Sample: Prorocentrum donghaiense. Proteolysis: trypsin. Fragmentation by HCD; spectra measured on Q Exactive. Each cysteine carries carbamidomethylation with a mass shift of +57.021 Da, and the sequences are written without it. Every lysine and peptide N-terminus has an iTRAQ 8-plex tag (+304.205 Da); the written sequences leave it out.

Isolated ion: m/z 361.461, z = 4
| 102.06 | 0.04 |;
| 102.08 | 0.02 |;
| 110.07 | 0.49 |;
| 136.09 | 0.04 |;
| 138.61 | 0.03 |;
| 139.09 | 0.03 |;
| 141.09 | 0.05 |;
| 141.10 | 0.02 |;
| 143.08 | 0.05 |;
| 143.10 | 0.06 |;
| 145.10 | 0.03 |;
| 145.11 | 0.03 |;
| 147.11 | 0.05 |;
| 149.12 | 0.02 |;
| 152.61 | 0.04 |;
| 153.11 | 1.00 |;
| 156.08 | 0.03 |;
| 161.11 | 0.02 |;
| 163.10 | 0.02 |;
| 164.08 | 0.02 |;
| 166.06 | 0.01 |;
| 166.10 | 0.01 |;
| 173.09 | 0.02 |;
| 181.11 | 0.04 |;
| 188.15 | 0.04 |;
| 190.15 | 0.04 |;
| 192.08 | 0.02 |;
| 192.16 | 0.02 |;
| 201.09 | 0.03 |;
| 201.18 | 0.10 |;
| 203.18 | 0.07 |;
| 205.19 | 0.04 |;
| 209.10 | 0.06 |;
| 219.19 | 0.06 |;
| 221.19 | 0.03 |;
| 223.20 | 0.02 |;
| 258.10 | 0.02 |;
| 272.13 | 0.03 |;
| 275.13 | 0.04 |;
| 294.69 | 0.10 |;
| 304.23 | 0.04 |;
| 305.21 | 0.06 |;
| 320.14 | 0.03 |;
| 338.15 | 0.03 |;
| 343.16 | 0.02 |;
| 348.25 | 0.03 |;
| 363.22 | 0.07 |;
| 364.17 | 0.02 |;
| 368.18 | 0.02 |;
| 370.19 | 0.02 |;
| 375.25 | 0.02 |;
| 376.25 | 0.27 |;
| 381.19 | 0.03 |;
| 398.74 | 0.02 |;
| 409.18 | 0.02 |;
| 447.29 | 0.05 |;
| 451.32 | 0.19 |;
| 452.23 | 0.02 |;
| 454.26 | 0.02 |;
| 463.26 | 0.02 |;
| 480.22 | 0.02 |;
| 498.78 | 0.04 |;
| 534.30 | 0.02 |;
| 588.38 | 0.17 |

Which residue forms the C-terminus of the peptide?
K, lysine.

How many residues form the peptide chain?
Residues: 8.

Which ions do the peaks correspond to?
102.06: imm E, 110.07: imm H, 272.13: internal-AAE, 294.69: y2++, 320.14: internal-EAH-H2O, 338.15: internal-EAH, 343.16: internal-AAEA, 348.25: a1, 363.22: y3++, 376.25: b1, 398.74: y4++, 409.18: internal-AEAH, 447.29: b2, 451.32: y1, 454.26: y5-H2O++, 463.26: y5++, 498.78: y6++, 534.30: y7++, 588.38: y2

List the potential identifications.
AAAEAHHK (prob. 0.99)

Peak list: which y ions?
y1, y2, y3, y4, y5, y6 and y7.

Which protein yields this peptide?
Peridinin-chlorophyll a-binding protein (PCP, A0A2U8YM09), residues 114 to 121.

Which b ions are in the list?
b1 and b2.

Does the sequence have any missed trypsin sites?
No.